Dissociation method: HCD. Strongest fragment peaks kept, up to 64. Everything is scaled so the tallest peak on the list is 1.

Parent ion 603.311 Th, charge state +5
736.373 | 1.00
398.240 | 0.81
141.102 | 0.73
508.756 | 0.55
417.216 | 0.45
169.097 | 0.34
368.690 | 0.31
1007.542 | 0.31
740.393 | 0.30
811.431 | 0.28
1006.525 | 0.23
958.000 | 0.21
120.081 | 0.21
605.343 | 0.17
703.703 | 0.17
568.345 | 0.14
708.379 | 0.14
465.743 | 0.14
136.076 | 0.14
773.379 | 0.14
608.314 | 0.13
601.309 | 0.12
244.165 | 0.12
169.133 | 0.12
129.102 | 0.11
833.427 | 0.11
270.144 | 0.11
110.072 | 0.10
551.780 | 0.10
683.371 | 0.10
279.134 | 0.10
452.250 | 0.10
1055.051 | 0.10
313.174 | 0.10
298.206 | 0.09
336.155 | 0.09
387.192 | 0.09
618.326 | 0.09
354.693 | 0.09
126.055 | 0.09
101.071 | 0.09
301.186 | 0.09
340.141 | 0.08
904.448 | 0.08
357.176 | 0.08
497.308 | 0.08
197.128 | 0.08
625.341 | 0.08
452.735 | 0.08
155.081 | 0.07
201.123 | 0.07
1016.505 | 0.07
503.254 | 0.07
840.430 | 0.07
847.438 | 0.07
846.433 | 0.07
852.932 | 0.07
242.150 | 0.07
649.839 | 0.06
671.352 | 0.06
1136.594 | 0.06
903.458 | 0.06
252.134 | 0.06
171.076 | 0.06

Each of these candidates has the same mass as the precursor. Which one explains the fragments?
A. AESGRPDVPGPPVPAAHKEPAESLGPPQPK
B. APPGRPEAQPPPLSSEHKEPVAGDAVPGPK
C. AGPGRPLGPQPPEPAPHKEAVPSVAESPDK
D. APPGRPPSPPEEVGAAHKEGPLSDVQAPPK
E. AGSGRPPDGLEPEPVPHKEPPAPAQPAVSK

Candidate B, APPGRPEAQPPPLSSEHKEPVAGDAVPGPK. b and y ions matched in the spectrum: 2 for A, 18 for B, 0 for C, 3 for D and 0 for E.

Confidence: high
Assigned peaks:
* 101.07 = imm. Q
* 110.07 = imm. H
* 129.10 = y1-H2O
* 141.10 = a2
* 155.08 = internal PG
* 169.10 = b2
* 169.13 = internal PV-CO
* 197.13 = internal PV
* 201.12 = internal LS
* 244.17 = y2
* 252.13 = internal PPG
* 301.19 = y3
* 398.24 = y4
* 452.74 = b9^2
* 497.31 = y5
* 568.35 = y6
* 608.31 = internal PGRPEA
* 671.35 = y20^3
* 683.37 = y7
* 703.70 = y21^3
* 740.39 = y8
* 811.43 = y9
* 852.93 = y17^2
* 958.00 = y19^2
* 1006.53 = y20^2
* 1007.54 = y11
* 1055.05 = y21^2
* 1136.59 = y12